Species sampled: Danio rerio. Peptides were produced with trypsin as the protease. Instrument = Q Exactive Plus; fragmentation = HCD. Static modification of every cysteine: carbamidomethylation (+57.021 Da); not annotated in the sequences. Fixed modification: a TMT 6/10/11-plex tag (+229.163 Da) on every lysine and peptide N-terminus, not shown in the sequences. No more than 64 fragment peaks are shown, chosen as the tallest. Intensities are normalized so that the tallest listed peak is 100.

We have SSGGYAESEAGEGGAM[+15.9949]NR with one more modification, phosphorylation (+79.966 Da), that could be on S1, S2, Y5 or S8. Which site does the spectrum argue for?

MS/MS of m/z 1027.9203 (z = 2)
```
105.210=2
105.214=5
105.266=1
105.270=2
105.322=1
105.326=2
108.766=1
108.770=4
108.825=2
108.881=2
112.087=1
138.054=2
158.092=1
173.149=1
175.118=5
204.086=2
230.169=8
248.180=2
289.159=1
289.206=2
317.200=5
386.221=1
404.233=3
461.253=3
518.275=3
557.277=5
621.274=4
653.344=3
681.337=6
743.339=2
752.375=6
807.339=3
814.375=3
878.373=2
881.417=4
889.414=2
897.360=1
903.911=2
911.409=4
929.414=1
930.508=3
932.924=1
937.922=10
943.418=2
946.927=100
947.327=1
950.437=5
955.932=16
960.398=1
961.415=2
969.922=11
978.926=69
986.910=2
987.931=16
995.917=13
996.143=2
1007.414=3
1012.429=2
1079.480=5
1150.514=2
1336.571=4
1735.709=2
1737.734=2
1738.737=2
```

The position is S8, as in SSGGYAES[+79.9663]EAGEGGAM[+15.9949]NR. Fits S8, not Y5: b(5) at 681.337, b(6) at 752.375 and b(7) at 881.417. Looking at b(5) at 681.337, b(6) at 752.375 and b(7) at 881.417, the match is with S8, not with S2. The evidence from b(1) at 317.200, b(5) at 681.337 and b(6) at 752.375 fits S8 and not S1.

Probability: 99%
Marked peaks:
175.12 y(1)
289.16 y(2)
621.27 y(6)
807.34 y(8)
878.37 y(9)
1007.41 y(10)
317.20 b(1)
404.23 b(2)
461.25 b(3)
518.28 b(4)
681.34 b(5)
752.38 b(6)
881.42 b(7)
158.09 y(1)-NH3
557.28 y(6)-CH4SO
743.34 y(8)-CH4SO
814.38 y(9)-CH4SO
943.42 y(10)-CH4SO
386.22 b(2)-H2O
950.44 b(8)-H3PO4
1079.48 b(9)-H3PO4
1150.51 b(10)-H3PO4
1336.57 b(12)-H3PO4
289.21 a(1)
653.34 a(5)
978.93 prec-H3PO4^2
995.92 prec-CH4SO^2
112.09 imm R-NH3
230.17 whole tag